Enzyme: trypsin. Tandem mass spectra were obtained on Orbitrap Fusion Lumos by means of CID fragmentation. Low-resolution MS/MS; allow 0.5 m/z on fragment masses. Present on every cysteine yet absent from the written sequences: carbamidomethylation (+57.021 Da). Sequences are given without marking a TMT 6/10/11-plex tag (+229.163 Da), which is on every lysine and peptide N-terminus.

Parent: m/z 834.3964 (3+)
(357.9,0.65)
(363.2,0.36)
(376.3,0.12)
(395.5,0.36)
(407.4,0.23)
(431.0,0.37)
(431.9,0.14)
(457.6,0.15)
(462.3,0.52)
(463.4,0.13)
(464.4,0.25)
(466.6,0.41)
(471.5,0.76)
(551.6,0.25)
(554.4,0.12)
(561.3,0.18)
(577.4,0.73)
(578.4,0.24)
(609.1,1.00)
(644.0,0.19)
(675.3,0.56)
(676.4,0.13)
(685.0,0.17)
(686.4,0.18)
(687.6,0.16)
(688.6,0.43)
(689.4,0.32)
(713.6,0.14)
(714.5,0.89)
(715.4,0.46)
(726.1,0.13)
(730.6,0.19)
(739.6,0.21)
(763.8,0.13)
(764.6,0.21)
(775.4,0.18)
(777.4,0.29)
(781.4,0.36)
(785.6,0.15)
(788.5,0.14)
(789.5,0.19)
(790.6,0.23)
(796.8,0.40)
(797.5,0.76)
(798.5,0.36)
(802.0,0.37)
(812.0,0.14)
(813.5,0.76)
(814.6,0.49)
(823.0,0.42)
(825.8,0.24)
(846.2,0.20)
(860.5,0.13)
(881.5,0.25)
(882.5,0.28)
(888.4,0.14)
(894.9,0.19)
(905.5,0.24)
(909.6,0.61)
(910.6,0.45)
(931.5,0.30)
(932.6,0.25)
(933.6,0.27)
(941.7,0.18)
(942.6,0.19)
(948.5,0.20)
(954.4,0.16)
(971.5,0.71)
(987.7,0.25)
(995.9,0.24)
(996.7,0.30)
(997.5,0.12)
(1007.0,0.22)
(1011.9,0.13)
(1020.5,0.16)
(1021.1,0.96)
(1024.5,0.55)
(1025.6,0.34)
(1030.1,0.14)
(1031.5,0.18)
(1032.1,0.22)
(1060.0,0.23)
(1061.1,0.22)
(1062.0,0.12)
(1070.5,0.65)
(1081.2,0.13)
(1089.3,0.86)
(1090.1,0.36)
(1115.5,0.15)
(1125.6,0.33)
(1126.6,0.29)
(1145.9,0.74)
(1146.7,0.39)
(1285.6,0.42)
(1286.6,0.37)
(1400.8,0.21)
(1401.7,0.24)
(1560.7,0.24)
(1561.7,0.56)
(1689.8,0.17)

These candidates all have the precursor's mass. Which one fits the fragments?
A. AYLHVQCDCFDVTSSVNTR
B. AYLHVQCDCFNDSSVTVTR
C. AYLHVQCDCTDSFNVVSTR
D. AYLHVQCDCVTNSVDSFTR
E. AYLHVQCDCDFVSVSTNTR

Pick C, AYLHVQCDCTDSFNVVSTR. Matched fragment ions of the b and y series: 19 for A, 16 for B, 26 for C, 20 for D and 19 for E.

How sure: 99%
Fragment ions: b4^2+ 357.9 | y3 363.2 | b5^2+ 407.4 | y4 462.3 | y4 isotope 463.4 | b2 464.4 | b6^2+ 471.5 | b7^2+ 551.6 | y10-H2O^2+ 554.4 | y5 561.3 | b3 577.4 | b3 isotope 578.4 | y6 675.3 | y6 isotope 676.4 | a4 686.4 | b4 714.5 | b4 isotope 715.4 | b10-H2O^2+ 730.6 | b10^2+ 739.6 | b11^2+ 796.8 | b5 813.5 | b5 isotope 814.6 | y8 909.6 | y8 isotope 910.6 | b6 941.7 | b15^2+ 1020.5 | y9 1024.5 | y9 isotope 1025.6 | b16^2+ 1070.5 | y10 1125.6 | y10 isotope 1126.6 | y11 1285.6 | y11 isotope 1286.6 | y12 1400.8 | y13 1560.7